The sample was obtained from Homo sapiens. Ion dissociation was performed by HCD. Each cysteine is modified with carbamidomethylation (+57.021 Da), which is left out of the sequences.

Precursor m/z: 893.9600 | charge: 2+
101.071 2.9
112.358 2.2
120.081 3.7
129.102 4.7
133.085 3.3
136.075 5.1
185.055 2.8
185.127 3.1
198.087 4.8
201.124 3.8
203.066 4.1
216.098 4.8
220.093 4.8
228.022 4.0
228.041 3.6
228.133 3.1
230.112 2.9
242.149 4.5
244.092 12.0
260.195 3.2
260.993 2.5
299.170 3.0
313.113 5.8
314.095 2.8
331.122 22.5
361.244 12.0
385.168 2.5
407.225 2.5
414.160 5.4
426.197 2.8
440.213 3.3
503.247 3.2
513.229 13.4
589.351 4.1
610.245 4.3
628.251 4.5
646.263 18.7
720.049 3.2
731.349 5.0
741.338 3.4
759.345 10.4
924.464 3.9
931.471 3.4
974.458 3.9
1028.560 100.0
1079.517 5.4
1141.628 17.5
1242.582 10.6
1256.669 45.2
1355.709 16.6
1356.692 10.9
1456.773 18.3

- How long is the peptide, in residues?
  Peptide length = 16 residues.

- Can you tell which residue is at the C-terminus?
  Lysine, written K.

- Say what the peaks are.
  y2+ (260.195) | y3+ (361.244) | y5+ (589.351) | y9+ (1028.560) | y10+ (1141.628) | y11+ (1256.669) | y12+ (1355.709) | y13+ (1456.773) | b2+ (203.066) | b3+ (331.122) | b6+ (646.263) | b7+ (759.345) | y1-H2O+ (129.102) | b2-H2O+ (185.055) | b3-H2O+ (313.113) | b3-NH3+ (314.095) | b4-H2O+ (414.160) | b5-H2O+ (513.229) | b6-H2O+ (628.251) | b7-H2O+ (741.338) | a7+ (731.349) | internal TV (201.124) | internal N[Deamidated]Q-CO (216.098) | internal QT (230.112) | internal N[Deamidated]Q (244.092) | internal PENV (440.213) | imm Q (101.071)

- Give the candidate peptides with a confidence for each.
  SN[Deamidated]QTVDIPENVDITLK (0.85)

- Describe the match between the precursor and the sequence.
  The calculated m/z equals 893.9571; accordingly, the error equals +3.3 ppm.

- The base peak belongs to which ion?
  The annotation at m/z 1028.560 is y9+, which stands for the last 9 residues (PENVDITLK), charge 1+.